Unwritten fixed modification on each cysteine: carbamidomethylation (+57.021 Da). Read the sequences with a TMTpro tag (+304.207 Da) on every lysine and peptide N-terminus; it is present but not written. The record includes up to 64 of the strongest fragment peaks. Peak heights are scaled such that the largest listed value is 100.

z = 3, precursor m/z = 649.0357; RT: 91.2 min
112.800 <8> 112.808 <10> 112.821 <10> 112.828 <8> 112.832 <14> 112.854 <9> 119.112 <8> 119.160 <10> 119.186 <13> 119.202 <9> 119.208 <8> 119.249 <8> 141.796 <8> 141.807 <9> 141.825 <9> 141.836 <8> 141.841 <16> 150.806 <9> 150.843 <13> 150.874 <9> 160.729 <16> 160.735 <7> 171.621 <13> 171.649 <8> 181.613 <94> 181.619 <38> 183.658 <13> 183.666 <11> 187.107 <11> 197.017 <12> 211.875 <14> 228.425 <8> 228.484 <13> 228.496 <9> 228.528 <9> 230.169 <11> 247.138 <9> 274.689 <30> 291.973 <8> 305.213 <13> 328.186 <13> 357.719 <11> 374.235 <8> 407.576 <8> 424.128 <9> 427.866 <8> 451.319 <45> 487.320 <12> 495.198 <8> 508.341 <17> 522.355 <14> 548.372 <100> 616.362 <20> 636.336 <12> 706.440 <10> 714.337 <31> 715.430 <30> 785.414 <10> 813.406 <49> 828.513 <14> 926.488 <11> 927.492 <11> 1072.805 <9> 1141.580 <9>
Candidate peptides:
- S(ph)IEVLVDVSAPK 0.99
Precursor error: +1.2 ppm | Backbone bonds with an ion: 6 of 11 | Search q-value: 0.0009 | Protein match: Protein AHNAK2 (AHNAK2, Q8IVF2) | Organism: Homo sapiens | Order not shown by the fragments: S1-E3, V6-V8, S9-A10
Matched peaks:
548.372 → y2
813.406 → b4
451.319 → y1
714.337 → b3
715.430 → b4-H3PO4
274.689 → y2 2+
616.362 → b3-H3PO4
828.513 → b5-H3PO4
305.213 → intact tag
328.186 → internal LVD
487.320 → b2-H3PO4
927.492 → b5 isotope
926.488 → b5
706.440 → y4
785.414 → a4

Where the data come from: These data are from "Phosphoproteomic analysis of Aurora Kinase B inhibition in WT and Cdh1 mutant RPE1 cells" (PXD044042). Sampled organism(s): Homo sapiens. Urea lysis, reduction/alkylation, LysC/trypsin digestion, TMT16 labelling, pooling, Fe-NTA phosphopeptide enrichment, StageTip desalting; hrMS2 on Orbitrap Eclipse (flow-through fractionated by basic reverse phase for RTS-SPS-MS3). The protein sample was treated with trypsin for digestion. Spectra were acquired by HCD fragmentation; the instrument was Orbitrap Eclipse.